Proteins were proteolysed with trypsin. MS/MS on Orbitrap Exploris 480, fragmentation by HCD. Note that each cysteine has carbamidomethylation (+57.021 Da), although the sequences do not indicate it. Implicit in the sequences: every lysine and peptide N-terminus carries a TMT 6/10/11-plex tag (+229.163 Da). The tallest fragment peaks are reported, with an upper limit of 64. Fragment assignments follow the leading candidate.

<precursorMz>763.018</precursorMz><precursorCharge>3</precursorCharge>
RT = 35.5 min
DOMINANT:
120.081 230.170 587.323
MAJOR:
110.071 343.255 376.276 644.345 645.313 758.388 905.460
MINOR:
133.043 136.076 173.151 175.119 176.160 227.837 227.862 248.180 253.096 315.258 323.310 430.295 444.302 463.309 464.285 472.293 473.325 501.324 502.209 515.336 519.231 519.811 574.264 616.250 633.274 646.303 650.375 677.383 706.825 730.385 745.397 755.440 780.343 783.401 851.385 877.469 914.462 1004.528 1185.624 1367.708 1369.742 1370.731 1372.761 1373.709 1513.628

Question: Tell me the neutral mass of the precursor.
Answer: 2286.032 Da; that is (m/z − 1.00728) times 3.

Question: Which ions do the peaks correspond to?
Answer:
- 175.119: y1 +R
- 519.231: y4 +PSC
- 633.274: y5 +N
- 780.343: y6 +F
- 851.385: y7 +A
- 574.264: b3 +NDD
- 645.313: b4 +A
- 758.388: b5 +L
- 905.460: b6 +F
- 1004.528: b7 +V
- 502.209: y4-NH3
- 616.250: y5-NH3
- 120.081: imm. F
- 133.043: imm. C(cam)
- 230.170: tag ion

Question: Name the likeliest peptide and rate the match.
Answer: NDDALFVCGTNAFNPSCR
Match probability: 99%

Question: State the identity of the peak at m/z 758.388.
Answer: The peak at m/z 758.388 is assigned to b5, which represents the first 5 residues (NDDAL), charge 1+.

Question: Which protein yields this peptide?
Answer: Semaphorin-6A (SEMA6A, Q9H2E6), residues 128 to 145.